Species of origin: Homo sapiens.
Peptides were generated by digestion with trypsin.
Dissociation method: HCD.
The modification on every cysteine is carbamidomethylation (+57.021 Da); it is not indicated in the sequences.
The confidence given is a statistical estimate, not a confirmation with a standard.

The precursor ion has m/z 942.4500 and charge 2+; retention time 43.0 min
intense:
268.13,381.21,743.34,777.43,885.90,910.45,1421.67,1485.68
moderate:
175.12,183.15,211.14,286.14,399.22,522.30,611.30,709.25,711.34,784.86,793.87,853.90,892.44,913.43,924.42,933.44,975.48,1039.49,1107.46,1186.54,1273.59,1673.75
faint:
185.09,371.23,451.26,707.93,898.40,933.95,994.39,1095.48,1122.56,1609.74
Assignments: {"y1 +R": 175.12, "y3 +LY": 451.26, "y4 +A": 522.30, "y7 +PAS": 777.43, "y8 +D": 892.44, "y9 +M[Oxidation]": 1039.49, "y10 +F": 1186.54, "y11 +S": 1273.59, "y13 +PD": 1485.68, "y13 2+": 743.34, "y14 2+ +T": 793.87, "y15 +S": 1673.75, "y16 2+ +P": 885.90, "b2 +IP": 211.14, "b4 +ST": 399.22, "b6 +PD": 611.30, "b10": 1107.46, "y9-CH4SO": 975.48, "y10-CH4SO": 1122.56, "y13-CH4SO": 1421.67, "y13-CH4SO 2+": 711.34, "y14-H2O 2+": 784.86, "y15-CH4SO": 1609.74, "y16-CH4SO 2+": 853.90, "b4-H2O": 381.21, "a2": 183.15, "a4": 371.23, "parent-CH4SO 2+": 910.45, "parent-H2O 2+": 933.44, "parent-NH3 2+": 933.95, "internal PS": 185.09, "internal PST-H2O": 268.13, "internal PST": 286.14, "internal PDSFM[Oxidation]D": 709.25}
Candidates:
  IPSTPDSFM[Oxidation]DPASALYR [confident, 99%]
Molecular formula: C83H126N20O28S; Calculated mass: 1882.8771 Da; From protein: Proteasome subunit beta type-4 (PSMB4, P28070); Position in protein: 24-40; Neutral mass: 1882.885 Da